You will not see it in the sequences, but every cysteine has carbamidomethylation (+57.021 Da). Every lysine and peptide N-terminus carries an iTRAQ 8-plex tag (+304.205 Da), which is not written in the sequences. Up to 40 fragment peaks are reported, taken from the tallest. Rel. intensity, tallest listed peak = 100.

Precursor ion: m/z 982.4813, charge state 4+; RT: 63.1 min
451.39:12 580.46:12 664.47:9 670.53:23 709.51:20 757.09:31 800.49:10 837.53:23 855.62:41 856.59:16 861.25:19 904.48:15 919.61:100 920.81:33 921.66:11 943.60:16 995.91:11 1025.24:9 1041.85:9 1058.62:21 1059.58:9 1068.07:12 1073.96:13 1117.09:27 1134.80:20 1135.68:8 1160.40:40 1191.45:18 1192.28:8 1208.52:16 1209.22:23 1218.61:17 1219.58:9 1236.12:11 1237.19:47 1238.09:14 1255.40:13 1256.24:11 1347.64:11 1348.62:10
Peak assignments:
451.39: y1
580.46: y2
709.51: y3
856.59: y4
943.60: y5
1058.62: y6
1218.61: y7
1347.64: y8
670.53: b3
1041.85: b16++
1134.80: b18++
757.09: b18+++
1191.45: b19++
1255.40: b20++
837.53: b20+++
995.91: b24+++
1059.58: y6 M+1
1219.58: y7 M+1
1348.62: y8 M+1
Best candidate: HIDIHPENTHILDGNAADLQAECDSFEEK
Confidence in the match: 0.99
Precursor error: -1.0 ppm
Cleavages seen: 13 of 28
Order not shown by the fragments: H1-D3, I4-A16, A17-D18

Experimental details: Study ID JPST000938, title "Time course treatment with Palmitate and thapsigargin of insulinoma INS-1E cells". The sample was prepared from Rattus rattus. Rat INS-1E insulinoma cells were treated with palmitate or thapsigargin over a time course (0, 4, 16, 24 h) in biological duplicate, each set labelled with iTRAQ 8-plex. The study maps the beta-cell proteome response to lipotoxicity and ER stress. The sample: material: INS-1E insulinoma cells; strain: INS-1E. Cleavage enzyme: trypsin. Spectra were recorded on LTQ Orbitrap Velos using CID fragmentation. Fragment masses are of low resolution, good to about 0.5 m/z.